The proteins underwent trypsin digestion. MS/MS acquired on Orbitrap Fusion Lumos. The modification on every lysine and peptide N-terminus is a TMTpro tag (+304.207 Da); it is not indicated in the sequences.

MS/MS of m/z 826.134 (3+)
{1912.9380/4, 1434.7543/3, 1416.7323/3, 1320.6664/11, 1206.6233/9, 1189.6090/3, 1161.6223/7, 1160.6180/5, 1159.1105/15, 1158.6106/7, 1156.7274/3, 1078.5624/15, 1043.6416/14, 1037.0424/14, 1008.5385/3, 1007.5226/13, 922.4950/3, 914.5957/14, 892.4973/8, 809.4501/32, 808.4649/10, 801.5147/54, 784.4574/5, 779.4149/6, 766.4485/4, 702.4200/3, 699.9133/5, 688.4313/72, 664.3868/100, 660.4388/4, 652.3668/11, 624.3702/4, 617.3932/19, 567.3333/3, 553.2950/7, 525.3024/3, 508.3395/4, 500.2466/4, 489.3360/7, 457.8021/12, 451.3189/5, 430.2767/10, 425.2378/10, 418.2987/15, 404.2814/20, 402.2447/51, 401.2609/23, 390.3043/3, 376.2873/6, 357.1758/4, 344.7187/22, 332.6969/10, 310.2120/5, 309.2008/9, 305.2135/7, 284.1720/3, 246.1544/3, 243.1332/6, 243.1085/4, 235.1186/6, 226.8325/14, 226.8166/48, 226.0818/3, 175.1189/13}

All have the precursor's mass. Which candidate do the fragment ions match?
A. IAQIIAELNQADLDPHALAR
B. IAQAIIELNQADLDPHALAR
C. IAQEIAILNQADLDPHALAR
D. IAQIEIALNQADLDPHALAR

B (IAQAIIELNQADLDPHALAR).

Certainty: very strong, 99%
Matched peaks:
175.1189,y1 +R
246.1544,y2 +A
430.2767,y4 +AL
567.3333,y5 +H
284.1720,y5^2
664.3868,y6 +P
332.6969,y6^2
779.4149,y7 +D
892.4973,y8 +L
1007.5226,y9 +D
1078.5624,y10 +A
1206.6233,y11 +Q
1320.6664,y12 +N
418.2987,b1 +I
489.3360,b2 +A
617.3932,b3 +Q
688.4313,b4 +A
801.5147,b5 +I
914.5957,b6 +I
1043.6416,b7 +E
1156.7274,b8 +L
1189.6090,y11-NH3
1416.7323,y13-NH3
390.3043,a1
660.4388,a4
235.1186,PH internal
243.1085,NQ internal
243.1332,IE internal
357.1758,ELN internal
305.2135,intact tag